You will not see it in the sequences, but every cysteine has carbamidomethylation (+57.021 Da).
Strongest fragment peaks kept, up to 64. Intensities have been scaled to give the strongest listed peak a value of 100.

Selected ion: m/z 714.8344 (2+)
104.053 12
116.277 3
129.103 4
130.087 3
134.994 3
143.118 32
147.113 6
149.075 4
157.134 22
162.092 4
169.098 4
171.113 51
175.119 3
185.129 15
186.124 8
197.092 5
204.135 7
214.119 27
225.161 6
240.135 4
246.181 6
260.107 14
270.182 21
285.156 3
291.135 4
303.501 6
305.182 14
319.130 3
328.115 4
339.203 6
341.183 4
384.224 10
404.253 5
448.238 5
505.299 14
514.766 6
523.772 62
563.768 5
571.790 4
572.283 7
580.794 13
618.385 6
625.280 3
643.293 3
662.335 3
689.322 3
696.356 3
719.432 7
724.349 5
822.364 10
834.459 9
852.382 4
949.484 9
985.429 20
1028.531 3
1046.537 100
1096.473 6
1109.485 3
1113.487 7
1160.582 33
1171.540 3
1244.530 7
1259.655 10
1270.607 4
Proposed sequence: AIMQYCDVSDVK (prob. 90%)
PTMs: only the fixed ones
Elemental formula: C60H97N15O21S2
Precursor error: +8.2 ppm
Explained intensity: 17%
Backbone bonds with an ion: 8 of 11
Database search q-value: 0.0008
Order not fixed by the main ion series: A1-I2, D7-V8, S9-D10
Peaks accounted for: 104.053 = M immonium | 129.103 = y1-H2O | 130.087 = y1-NH3 | 147.113 = y1 | 157.134 = a2 | 185.129 = b2 | 246.181 = y2 | 448.238 = y4 | 662.335 = y6 | 822.364 = y7 | 985.429 = y8 | 1113.487 = y9 | 1244.530 = y10

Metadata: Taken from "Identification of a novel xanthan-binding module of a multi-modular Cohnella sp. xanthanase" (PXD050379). Origin (species): Cohnella sp. The sample: strain: 56 VKM B-36720; genome: JAZDQE000000000; material: culture supernatant (secretome); extract: in-gel tryptic digest. The digest was prepared with trypsin. Peptides were fragmented with HCD and the spectra were recorded on Q Exactive HF.